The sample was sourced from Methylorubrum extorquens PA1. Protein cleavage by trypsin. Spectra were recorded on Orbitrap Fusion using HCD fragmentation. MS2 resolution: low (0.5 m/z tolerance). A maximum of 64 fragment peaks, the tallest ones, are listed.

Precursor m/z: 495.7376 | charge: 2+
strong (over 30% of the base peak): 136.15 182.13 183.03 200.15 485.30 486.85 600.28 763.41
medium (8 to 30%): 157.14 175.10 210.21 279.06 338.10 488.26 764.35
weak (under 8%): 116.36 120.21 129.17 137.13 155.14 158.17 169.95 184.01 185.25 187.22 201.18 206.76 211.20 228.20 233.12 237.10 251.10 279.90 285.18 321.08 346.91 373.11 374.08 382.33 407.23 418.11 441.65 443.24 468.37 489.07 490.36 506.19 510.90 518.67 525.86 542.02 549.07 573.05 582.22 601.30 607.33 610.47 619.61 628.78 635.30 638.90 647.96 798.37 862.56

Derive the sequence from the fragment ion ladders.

Neutral precursor mass: 989.461 Da, from m/z 495.7376 at charge 2+.

Stepping through the y ions from the C-terminus, beginning from water plus a proton (19.018):
y1 175.10: +156.08 = R
y2 338.10: +163.00 = Y
y3 485.30: +147.20 = F
y4 600.28: +114.98 = D
y5 763.41: +163.13 = Y
y6 862.56: +99.15 = V
Mass difference, last y ion to MH+: 127.91 = K/Q

With a proton (1.007) as the starting point, the b ladder from the N-terminus reads:
b2 228.20: +227.19 = a gap (could be A + R, or K/Q + V, or L/I + N, in either order)
b4 506.19: +277.99 = a gap (could be D + Y, or F + M, or M + M(+15.99), in either order)
Step from the final b ion to the whole peptide (MH+ - H2O): 466.27 = a gap of unknown composition

Matched peptide: QVYDFYR. Calculated mass: 989.461 Da. The steps do not tell K from Q, so the letters chosen there are not shown by the ladders.

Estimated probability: 0.99
Annotated peaks: Imm-F 120.21, Imm-Y 136.15, y1-H2O 157.14, y1 175.10, a2 200.15, b2-H2O 210.21, b2 228.20, y2-NH3 321.08, y2 338.10, y5²⁺ 382.33, y3 485.30, p-H2O²⁺ 486.85, b4-H2O 488.26, b4-H2O 13C 489.07, b4 506.19, y4-H2O 582.22, y4 600.28, y4 13C 601.30, b5-H2O 635.30, y5 763.41, y5 13C 764.35, b6-H2O 798.37, y6 862.56